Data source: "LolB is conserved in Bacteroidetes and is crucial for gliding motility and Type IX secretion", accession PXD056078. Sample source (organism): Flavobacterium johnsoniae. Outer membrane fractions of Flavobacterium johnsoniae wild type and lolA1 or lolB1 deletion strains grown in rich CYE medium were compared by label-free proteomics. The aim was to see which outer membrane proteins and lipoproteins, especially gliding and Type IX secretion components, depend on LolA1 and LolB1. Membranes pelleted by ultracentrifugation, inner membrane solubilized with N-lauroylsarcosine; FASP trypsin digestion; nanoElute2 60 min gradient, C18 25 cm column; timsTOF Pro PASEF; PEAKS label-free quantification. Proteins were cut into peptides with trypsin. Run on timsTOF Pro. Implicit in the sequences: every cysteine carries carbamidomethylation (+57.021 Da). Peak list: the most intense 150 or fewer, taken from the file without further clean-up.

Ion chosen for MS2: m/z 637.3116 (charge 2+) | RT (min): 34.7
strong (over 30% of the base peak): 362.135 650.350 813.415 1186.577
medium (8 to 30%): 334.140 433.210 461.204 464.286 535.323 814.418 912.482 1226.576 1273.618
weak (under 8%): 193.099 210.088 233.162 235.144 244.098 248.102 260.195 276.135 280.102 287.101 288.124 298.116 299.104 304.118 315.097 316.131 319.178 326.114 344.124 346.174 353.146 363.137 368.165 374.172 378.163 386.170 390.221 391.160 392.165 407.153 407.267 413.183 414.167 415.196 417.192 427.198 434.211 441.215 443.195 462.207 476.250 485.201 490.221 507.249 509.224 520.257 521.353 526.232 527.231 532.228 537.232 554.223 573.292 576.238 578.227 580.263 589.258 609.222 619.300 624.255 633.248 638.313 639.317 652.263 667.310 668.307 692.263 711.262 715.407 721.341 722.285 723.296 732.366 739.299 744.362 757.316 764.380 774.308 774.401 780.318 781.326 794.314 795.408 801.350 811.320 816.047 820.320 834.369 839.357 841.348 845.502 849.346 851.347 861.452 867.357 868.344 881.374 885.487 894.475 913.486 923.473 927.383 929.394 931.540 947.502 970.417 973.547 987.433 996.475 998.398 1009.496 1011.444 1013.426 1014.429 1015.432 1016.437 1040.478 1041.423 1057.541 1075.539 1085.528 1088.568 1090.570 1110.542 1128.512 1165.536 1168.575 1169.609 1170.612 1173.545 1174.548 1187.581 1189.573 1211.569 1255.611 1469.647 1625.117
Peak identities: 260.20 -> y2, 407.27 -> y3, 464.29 -> y4, 535.32 -> y5, 650.35 -> y6, 813.42 -> y7, 912.48 -> y8, 1075.54 -> y9, 1186.58 -> y10, 362.14 -> b3, 461.20 -> b4, 739.30 -> b6, 867.36 -> b8, 795.41 -> y7-H2O, 894.48 -> y8-H2O, 1057.54 -> y9-H2O, 1168.58 -> y10-H2O, 344.12 -> b3-H2O, 443.20 -> b4-H2O, 849.35 -> b8-H2O, 334.14 -> a3, 433.21 -> a4, 839.36 -> a8, 276.14 -> internal AGF, 374.17 -> internal Q(-17.03)YV, 378.16 -> internal VYD, 391.16 -> internal DAGF, 407.15 -> internal YDAG, 537.23 -> internal Q(-17.03)YVY, 363.14 -> b3 M+1, 392.17 -> internal DAGF M+1, 434.21 -> a4 M+1, 462.21 -> b4 M+1, 814.42 -> y7 M+1, 913.49 -> y8 M+1, 1187.58 -> y10 M+1
Leading candidate: SQ(-17.03)YVYDAGFIK
Match confidence: moderate, 70%
Alternative assignments: other (very low, 30%)